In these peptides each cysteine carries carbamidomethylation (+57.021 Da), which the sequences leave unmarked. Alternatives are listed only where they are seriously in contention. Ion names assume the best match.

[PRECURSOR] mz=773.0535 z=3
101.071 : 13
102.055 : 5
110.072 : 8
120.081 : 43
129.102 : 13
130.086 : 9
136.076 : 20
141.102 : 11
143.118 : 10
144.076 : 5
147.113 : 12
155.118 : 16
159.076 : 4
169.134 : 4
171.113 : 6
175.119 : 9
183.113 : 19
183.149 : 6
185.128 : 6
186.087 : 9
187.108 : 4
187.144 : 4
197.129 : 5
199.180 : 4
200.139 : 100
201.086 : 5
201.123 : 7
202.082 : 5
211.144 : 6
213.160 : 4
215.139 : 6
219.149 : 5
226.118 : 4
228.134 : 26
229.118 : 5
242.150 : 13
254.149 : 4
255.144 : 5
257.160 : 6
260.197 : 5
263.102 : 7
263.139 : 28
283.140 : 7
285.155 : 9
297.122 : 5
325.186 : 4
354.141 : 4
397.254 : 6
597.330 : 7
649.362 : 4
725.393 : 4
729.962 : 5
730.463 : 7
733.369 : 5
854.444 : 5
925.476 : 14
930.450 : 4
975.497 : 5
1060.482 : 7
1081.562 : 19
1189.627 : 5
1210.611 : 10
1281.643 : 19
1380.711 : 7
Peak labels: 147.11: y1, 260.20: y2, 397.25: y3, 597.33: y5, 725.39: y6, 854.44: y7, 925.48: y8, 1081.56: y10, 1210.61: y11, 1281.64: y12, 1380.71: y13, 228.13: b2, 285.16: b3, 129.10: y1-H2O, 130.09: y1-NH3, 200.14: a2, 257.16: a3, 143.12: internal-IG-CO, 171.11: internal-IG, 187.11: internal-SV, 201.09: internal-AE, 202.08: internal-GGS, 263.10: internal-FD, 101.07: Q immonium, 102.06: E immonium, 110.07: H immonium, 120.08: F immonium
Candidates, best first:
- NIGGSVFDFVAEGVAEQAEHLK, 99%
Modified residues: none
Molecular formula: C103H157N27O34
Theoretical neutral mass: 2316.1386 Da
Error: +0.0 ppm
Cleavages seen: 13 of 21
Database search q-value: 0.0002
Neutral mass: 2316.139 Da
Stretches of unproven order: N1-I2, G4-F9, G13-V14, A18-E19

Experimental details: The proteins were cleaved with trypsin. Spectra from Q Exactive HF, fragmentation method HCD.